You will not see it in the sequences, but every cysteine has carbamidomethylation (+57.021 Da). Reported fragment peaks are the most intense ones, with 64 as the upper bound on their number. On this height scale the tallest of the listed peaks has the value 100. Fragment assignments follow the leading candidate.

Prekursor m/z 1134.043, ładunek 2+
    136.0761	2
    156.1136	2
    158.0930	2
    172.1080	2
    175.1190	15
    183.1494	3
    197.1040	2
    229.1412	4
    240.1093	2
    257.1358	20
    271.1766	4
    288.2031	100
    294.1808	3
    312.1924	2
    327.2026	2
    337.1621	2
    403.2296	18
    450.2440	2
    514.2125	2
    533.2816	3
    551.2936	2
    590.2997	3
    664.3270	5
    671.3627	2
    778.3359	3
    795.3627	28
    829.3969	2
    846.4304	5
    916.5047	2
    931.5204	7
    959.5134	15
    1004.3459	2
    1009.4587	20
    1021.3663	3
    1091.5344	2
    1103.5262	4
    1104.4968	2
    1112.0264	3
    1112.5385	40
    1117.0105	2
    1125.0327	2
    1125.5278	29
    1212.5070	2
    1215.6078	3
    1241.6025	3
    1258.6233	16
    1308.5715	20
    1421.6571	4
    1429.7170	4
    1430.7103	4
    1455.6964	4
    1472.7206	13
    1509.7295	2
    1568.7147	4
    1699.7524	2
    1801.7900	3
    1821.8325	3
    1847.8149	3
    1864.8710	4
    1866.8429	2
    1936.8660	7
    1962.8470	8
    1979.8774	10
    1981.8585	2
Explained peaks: 288.20 -> y2; 1125.53 -> precursor-17(2+); 795.36 -> y6; 1308.57 -> y11; 257.14 -> b2; 1009.46 -> y8; 403.23 -> y3; 1258.62 -> b11; 959.51 -> b8; 175.12 -> y1; 1472.72 -> b13; 1979.88 -> b17; 1962.85 -> b17-17; 931.52 -> a8; 846.43 -> b7; 1455.70 -> b13-17; 229.14 -> a2; 271.18 -> y2-17; 1568.71 -> y13; 1421.66 -> y12; 778.34 -> y6-17; 1241.60 -> b11-17; 294.18 -> internal PIT-18; 1847.81 -> b16-17; 590.30 -> internal PITMF; 312.19 -> internal PIT; 551.29 -> b5-17; 1699.75 -> y14; 450.24 -> b4-17; 158.09 -> y1-17; 514.21 -> internal PSDVD; 337.16 -> b3-17; 240.11 -> b2-17; 136.08 -> Imm-Y; 829.40 -> b7-17; 1125.03 -> precursor-18(2+)
First choice: (carb)-GRPITMFIPSDVDNYDDIR
ID confidence: 99%
PTMs: carbamylation on the N-terminus | Matched intensity: 77% | Source protein: Echinoderm microtubule-associated protein-like 4 (EML4, Q9HC35) | Location: 233-251 | Species: Homo sapiens | Neutral mass: 2266.071 Da | Order taken from the database: G1-R2, P3-T5, P9-D11, V12-D13, N14-D16

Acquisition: Species: Homo sapiens. Recorded for this sample: clinical group: histologically normal; time: adult; material: CD4+ T cells; extract: basic reversed-phase peptide fractionation; method: basic reversed-phase fractionation, LTQ Orbitrap Elite; fraction: 22. Digestion was done with trypsin. The method of fragmentation was HCD.